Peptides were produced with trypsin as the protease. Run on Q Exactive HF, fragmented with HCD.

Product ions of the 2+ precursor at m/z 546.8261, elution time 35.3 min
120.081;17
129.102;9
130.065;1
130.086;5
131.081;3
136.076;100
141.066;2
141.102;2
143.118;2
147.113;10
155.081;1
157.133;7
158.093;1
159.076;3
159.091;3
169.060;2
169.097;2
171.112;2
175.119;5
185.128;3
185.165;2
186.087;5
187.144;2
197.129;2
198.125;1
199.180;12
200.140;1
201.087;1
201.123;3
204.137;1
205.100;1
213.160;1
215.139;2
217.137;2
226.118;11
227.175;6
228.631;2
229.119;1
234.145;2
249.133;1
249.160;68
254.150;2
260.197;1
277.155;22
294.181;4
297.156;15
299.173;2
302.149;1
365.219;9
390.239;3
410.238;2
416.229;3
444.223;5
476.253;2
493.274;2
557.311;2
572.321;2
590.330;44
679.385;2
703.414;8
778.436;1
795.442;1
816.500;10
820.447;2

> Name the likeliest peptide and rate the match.
YIIIPQAFK, 0.99

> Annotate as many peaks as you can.
imm. F = 120.081, y1-H2O = 129.102, y1-NH3 = 130.086, imm. Y = 136.076, y1 = 147.113, int. PQ-CO = 198.125, int. II-CO = 199.180, int. PQ = 226.118, int. II = 227.175, a2 = 249.160, b2 = 277.155, y2 = 294.181, int. PQA = 297.156, y3 = 365.219, b3 = 390.239, int. IPQA = 410.238, int. PQAF = 444.223, y4-NH3 = 476.253, y4 = 493.274, y5 = 590.330, y6 = 703.414, y7 = 816.500

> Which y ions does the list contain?
y1, y2, y3, y4, y5, y6 and y7.

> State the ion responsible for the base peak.
At m/z 136.076: imm. Y, corresponding to the immonium ion of tyrosine.

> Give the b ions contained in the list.
b2 and b3.

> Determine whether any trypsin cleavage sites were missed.
No site was missed.